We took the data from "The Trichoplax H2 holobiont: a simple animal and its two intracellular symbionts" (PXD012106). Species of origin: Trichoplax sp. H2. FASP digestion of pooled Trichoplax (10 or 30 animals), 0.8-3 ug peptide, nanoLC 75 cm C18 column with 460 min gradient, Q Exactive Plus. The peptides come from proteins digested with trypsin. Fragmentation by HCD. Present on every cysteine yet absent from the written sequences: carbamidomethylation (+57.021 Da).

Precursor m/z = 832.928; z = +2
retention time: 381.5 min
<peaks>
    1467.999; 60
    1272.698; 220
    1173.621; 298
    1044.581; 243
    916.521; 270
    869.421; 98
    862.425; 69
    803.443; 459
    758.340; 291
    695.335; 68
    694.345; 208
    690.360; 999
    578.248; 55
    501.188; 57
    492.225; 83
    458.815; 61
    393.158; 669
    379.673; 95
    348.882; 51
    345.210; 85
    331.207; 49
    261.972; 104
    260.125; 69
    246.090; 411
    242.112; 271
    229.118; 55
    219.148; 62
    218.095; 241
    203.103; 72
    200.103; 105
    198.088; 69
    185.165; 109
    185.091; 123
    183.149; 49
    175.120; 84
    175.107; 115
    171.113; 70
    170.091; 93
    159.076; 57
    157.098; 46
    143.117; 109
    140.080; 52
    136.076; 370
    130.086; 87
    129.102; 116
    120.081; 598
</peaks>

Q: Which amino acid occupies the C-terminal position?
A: R, that is, arginine.

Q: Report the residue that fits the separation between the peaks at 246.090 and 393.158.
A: The residue mass of phenylalanine (F) is 147.068, which matches the gap of 147.068.

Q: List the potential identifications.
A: NMFVEQLLPSSIMR
Certainty: 99%

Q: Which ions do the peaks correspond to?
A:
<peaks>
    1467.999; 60 [?]
    1272.698; 220 [y11]
    1173.621; 298 [y10]
    1044.581; 243 [y9]
    916.521; 270 [y8]
    869.421; 98 [?]
    862.425; 69 [b7]
    803.443; 459 [y7]
    758.340; 291 [?]
    695.335; 68 [?]
    694.345; 208 [?]
    690.360; 999 [y6]
    578.248; 55 [?]
    501.188; 57 [?]
    492.225; 83 [b4]
    458.815; 61 [?]
    393.158; 669 [b3]
    379.673; 95 [?]
    348.882; 51 [?]
    345.210; 85 [?]
    331.207; 49 [?]
    261.972; 104 [?]
    260.125; 69 [?]
    246.090; 411 [b2]
    242.112; 271 [?]
    229.118; 55 [internal-VE]
    219.148; 62 [?]
    218.095; 241 [a2]
    203.103; 72 [?]
    200.103; 105 [?]
    198.088; 69 [?]
    185.165; 109 [?]
    185.091; 123 [internal-PS]
    183.149; 49 [?]
    175.120; 84 [y1]
    175.107; 115 [?]
    171.113; 70 [?]
    170.091; 93 [?]
    159.076; 57 [?]
    157.098; 46 [internal-PS-CO]
    143.117; 109 [?]
    140.080; 52 [?]
    136.076; 370 [?]
    130.086; 87 [?]
    129.102; 116 [?]
    120.081; 598 [F immonium]
</peaks>